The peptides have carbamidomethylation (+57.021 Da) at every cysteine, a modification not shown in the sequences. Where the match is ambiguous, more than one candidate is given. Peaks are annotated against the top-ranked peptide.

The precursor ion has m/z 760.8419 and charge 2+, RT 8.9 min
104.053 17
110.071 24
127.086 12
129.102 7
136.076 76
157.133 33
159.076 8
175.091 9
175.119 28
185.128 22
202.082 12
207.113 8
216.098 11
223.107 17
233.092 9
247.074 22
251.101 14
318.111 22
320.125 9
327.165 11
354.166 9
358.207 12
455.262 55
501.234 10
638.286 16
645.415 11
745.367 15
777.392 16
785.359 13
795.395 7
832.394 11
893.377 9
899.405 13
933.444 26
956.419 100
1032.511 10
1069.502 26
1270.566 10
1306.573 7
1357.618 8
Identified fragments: {"y(1)": 175.119, "y(5)": 638.286, "y(6)": 785.359, "y(7)": 899.405, "y(8)": 956.419, "y(9)": 1069.502, "y(11)": 1270.566, "y(12)": 1357.618, "b(2)": 251.101, "b(2)-H2O": 233.092, "b(3)-H2O": 320.125, "a(2)": 223.107, "SN internal": 202.082, "imm. Y": 136.076}
Ranking:
1. YSSNLGNFNYGER [very high]
Mods: none | Elemental formula: C66H93N19O23 | Monoisotopic mass: 1519.6692 Da | Error: +0.1 ppm | Order taken from the database: S3-N4, N9-E12

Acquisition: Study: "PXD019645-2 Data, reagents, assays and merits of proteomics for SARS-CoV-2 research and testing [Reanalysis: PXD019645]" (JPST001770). Digestion protease: trypsin. For these measurements the instrument was Orbitrap Fusion Lumos.